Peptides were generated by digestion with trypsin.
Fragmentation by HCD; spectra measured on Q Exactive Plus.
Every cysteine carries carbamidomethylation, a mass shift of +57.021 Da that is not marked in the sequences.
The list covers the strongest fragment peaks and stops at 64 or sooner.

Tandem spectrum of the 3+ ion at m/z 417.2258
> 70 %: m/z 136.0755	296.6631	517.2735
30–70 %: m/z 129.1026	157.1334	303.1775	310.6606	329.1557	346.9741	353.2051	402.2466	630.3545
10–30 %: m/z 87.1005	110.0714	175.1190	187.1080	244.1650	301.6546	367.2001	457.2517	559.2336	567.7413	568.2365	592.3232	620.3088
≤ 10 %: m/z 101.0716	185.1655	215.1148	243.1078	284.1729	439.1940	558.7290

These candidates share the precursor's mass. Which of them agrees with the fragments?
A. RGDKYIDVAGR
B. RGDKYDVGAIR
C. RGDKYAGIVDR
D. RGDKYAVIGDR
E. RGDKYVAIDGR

RGDKYIDVAGR, option A.

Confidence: 0.99
Annotation: y1+ (175.1190), y3+ (303.1775), y4+ (402.2466), y5+ (517.2735), y6+ (630.3545), b3+ (329.1557), b4+ (457.2517), b5+ (620.3088), b5++ (310.6606), b6++ (367.2001), y2-NH3+ (215.1148), b5-H2O++ (301.6546), a5+ (592.3232), imm(Y) (136.0755)